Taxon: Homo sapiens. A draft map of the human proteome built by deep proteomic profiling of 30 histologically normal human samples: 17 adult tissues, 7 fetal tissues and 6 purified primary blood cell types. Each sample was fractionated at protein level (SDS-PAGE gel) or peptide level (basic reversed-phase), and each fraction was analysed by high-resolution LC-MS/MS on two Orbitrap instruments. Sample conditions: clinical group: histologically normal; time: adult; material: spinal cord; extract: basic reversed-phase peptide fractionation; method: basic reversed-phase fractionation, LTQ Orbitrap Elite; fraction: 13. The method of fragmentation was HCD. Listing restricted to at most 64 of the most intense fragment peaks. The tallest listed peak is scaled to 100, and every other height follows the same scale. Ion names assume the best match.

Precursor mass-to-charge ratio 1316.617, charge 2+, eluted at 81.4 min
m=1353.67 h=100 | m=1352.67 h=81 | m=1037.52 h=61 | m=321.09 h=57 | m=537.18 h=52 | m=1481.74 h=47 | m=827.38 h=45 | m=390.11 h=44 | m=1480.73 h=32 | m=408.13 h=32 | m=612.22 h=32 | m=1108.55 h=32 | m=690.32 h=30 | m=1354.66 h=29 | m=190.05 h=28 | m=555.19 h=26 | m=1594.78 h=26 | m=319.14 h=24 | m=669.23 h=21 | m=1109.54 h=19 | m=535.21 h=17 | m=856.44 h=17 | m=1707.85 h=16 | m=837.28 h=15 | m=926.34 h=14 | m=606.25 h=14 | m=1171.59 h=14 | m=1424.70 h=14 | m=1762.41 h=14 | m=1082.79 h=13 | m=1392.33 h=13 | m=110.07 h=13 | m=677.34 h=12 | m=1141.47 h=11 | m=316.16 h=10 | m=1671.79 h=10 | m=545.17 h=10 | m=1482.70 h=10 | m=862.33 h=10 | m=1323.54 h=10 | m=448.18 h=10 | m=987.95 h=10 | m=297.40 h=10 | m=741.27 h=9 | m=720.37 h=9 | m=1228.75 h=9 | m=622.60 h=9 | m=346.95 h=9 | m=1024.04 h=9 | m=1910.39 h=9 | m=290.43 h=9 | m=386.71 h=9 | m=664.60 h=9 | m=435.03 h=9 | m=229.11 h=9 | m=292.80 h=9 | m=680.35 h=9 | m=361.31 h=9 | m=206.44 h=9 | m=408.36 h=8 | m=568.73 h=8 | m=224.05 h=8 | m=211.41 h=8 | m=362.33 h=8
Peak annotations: y13+ M+1 1353.67; y13+ 1352.67; y10+ 1037.52; b2+ 321.09; b4-H2O+ 537.18; y15+ M+1 1481.74; y8+ 827.38; b3-H2O+ 390.11; y15+ 1480.73; b3+ 408.13; b5+ 612.22; y11+ 1108.55; y7+ 690.32; b1+ 190.05; b4+ 555.19; y2+ 319.14; b6+ 669.23; b9+ 926.34; H immonium 110.07; APF internal 316.16; b9-CH4SO+ 862.33
Best match: [Acetyl]-M[Oxidation]MSFGGADALLGAPFAPLHGGGSLHY (70%) or [Acetyl]-MM[Oxidation]SFGGADALLGAPFAPLHGGGSLHY (30%)
From protein: Neurofilament heavy polypeptide (NEFH, P12036)
Protein positions: 1-26
Neutral mass: 2631.219 Da